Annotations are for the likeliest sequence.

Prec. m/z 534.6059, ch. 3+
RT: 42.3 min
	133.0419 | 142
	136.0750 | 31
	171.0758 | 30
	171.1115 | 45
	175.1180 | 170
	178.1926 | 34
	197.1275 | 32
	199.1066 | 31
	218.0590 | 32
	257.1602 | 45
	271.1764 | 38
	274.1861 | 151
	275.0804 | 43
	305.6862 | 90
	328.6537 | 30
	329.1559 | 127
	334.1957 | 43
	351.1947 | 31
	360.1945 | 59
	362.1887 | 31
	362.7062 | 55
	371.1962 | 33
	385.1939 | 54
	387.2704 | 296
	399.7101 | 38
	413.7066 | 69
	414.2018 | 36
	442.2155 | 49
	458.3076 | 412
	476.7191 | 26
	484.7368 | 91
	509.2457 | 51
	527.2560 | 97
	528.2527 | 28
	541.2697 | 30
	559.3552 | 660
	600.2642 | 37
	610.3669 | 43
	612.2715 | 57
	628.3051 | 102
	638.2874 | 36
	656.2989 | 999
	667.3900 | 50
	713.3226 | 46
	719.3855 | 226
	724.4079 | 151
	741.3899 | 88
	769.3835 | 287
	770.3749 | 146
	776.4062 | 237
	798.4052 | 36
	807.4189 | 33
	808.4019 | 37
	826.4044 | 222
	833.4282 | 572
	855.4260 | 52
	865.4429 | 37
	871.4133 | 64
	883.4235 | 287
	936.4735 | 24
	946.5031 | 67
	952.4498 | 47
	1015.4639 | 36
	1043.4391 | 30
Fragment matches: y1 at 175.1180, y2 at 274.1861, y3 at 387.2704, y4 at 458.3076, y5 at 559.3552, y6 at 719.3855, y6^2 at 360.1945, y7 at 776.4062, y8 at 833.4282, y9 at 946.5031, b3 at 329.1559, b5 at 527.2560, b6 at 656.2989, b6^2 at 328.6537, b7 at 769.3835, b7^2 at 385.1939, b8 at 826.4044, b8^2 at 413.7066, b9 at 883.4235, b9^2 at 442.2155, y2-17 at 257.1602, y5-18^2 at 271.1764, y6-18^2 at 351.1947, b5-18 at 509.2457, b6-18 at 638.2874, a6 at 628.3051, a7 at 741.3899, a8 at 798.4052, a9 at 855.4260, int LG at 171.1115, int PT at 199.1066, int GC[Carbamidomethyl] at 218.0590, int GGC[Carbamidomethyl] at 275.0804, imm C(cam) at 133.0419
Proposed peptide: DGRPTELGGC[Carbamidomethyl]TAIVR (confidence 0.99)
PTMs: carbamidomethylation on C10; Elemental formula: C65H112N22O23S; Precursor error: -2.0 ppm; Share of listed intensity explained: 80%; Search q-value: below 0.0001; Species: Homo sapiens; Precursor neutral mass: 1600.796 Da; Residues the ladder does not order: D1-R3, P4-T5

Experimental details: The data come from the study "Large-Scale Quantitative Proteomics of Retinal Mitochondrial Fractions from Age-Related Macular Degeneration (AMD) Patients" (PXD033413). The sample was sourced from Homo sapiens. Conditions of this sample: material: retinal pigment epithelium, organelle-enriched fraction; clinical group: early AMD (Minnesota Grading System stage 2). Proteins were proteolysed with trypsin. Data were collected on Orbitrap Fusion Lumos.